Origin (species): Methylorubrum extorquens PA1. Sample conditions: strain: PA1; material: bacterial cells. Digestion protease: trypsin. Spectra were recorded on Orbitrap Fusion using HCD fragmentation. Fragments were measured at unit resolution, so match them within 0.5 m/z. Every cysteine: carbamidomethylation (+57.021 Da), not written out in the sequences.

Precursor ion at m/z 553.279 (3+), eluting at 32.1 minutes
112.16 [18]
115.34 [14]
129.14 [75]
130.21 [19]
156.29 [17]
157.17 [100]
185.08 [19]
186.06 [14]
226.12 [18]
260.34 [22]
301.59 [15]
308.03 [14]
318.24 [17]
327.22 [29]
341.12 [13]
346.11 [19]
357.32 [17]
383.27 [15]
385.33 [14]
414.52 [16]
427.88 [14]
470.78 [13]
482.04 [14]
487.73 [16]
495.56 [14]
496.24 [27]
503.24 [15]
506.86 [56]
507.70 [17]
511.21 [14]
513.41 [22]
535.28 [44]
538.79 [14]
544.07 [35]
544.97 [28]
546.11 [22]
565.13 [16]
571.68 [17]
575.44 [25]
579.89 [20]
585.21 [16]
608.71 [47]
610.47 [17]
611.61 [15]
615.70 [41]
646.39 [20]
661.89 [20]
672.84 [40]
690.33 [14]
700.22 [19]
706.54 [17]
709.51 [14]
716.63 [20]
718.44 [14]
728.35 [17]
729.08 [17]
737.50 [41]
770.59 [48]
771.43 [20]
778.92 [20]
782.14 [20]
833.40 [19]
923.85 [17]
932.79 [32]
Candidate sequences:
- AIEEGQMDKANNPLK (0.95)
Modifications: none; Formula: C69H116N20O25S; Calculated monoisotopic mass: 1656.8141 Da; Bond coverage: 7 of 14; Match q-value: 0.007; From protein: Glycine dehydrogenase (decarboxylating) (gcvP, A0A2N9AXB4); Species: Methylorubrum extorquens; Precursor neutral mass: 1656.815 Da; Order not shown by the fragments: A1-I2, Q6-A10, L14-K15
Matched peaks:
mz,ion
129.14,y1-H2O
157.17,a2
185.08,b2
260.34,y2
357.32,y3
579.89,y10++
585.21,y5
608.71,y11++
672.84,y12++
700.22,b13++
737.50,y13++